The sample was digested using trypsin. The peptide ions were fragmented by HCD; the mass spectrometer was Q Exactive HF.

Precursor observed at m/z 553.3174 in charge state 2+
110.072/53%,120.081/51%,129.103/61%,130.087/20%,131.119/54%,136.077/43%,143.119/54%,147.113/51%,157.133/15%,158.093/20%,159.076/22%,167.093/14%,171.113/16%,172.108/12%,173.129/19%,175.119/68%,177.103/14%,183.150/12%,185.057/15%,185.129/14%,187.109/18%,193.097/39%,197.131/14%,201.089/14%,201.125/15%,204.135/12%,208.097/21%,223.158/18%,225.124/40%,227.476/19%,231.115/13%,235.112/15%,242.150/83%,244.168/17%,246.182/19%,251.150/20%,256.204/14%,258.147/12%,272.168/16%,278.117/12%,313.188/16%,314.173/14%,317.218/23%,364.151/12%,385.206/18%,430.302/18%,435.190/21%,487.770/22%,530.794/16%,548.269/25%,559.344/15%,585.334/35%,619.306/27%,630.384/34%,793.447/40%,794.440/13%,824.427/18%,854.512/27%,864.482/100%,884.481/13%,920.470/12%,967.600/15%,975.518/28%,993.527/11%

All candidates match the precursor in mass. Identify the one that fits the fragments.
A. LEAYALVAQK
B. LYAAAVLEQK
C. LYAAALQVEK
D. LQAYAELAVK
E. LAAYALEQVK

Final answer: D, LQAYAELAVK.

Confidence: confident
Annotation: 147.113 -> y1+, 246.182 -> y2+, 317.218 -> y3+, 430.302 -> y4+, 559.344 -> y5+, 630.384 -> y6+, 793.447 -> y7+, 864.482 -> y8+, 242.150 -> b2+, 313.188 -> b3+, 129.103 -> y1-H2O+, 130.087 -> y1-NH3+, 975.518 -> y9-NH3+, 487.770 -> y9-H2O++, 225.124 -> b2-NH3+, 314.173 -> AEL internal, 364.151 -> YAE internal, 385.206 -> AELA internal, 435.190 -> AYAE internal, 136.077 -> Y immonium